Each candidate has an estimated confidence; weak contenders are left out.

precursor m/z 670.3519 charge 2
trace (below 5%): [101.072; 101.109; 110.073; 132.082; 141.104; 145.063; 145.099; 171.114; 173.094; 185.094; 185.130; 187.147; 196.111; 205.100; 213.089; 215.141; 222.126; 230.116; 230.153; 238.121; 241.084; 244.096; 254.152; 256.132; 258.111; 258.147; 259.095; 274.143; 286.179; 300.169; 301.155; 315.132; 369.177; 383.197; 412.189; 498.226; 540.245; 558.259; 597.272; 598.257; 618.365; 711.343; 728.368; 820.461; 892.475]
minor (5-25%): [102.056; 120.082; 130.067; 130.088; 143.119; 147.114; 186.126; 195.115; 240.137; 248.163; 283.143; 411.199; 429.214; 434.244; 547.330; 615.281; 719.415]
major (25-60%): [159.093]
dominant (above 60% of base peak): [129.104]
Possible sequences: no reliable match

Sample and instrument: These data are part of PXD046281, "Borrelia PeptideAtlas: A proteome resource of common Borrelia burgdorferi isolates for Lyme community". The sample originates from Borreliella burgdorferi. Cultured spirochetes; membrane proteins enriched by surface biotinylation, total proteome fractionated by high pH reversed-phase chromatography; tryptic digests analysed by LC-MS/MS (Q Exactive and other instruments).